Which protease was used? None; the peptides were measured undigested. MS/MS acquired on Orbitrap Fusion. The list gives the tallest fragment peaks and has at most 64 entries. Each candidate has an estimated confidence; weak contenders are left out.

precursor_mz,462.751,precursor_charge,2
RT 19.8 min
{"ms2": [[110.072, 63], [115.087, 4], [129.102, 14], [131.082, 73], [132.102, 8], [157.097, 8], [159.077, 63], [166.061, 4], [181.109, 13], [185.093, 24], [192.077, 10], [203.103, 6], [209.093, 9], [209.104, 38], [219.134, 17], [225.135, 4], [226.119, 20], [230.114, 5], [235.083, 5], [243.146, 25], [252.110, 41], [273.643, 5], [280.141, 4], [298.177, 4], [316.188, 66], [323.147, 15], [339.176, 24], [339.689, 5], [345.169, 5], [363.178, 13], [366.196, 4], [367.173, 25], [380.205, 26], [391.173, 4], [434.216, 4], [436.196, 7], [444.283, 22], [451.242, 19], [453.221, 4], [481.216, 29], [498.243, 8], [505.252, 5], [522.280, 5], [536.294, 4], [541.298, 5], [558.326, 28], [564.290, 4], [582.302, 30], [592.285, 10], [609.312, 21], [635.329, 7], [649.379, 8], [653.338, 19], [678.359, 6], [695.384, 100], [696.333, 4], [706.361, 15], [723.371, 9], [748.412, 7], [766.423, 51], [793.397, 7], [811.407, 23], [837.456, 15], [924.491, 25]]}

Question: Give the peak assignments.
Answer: 132.102 is y1 +L | 219.134 is y2 +S | 316.188 is y3 +P | 444.283 is y4 +K | 558.326 is y5 +N | 695.384 is y6 +H | 766.423 is y7 +A | 837.456 is y8 +A | 159.077 is b2 +SA | 230.114 is b3 +A | 367.173 is b4 +H | 481.216 is b5 +N | 609.312 is b6 +K | 706.361 is b7 +P | 793.397 is b8 +S | 298.177 is y3-H2O | 541.298 is y5-NH3 | 678.359 is y6-NH3 | 748.412 is y7-H2O | 592.285 is b6-NH3 | 345.169 is b7-NH3 2+ | 131.082 is a2 | 339.176 is a4 | 453.221 is a5 | 924.491 is precursor | 157.097 is internal-PS-CO | 181.109 is internal-AH-CO | 185.093 is internal-PS | 209.104 is internal-AH | 243.146 is internal-NK | 252.110 is internal-HN | 280.141 is internal-AAH | 323.147 is internal-AHN | 380.205 is internal-HNK | 451.242 is internal-AHNK | 110.072 is Imm-H

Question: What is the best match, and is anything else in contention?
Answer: SAAHNKPSL, 0.99

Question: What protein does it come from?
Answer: Cullin-associated NEDD8-dissociated protein 1 (CAND1, Q86VP6), residues 1032 to 1040.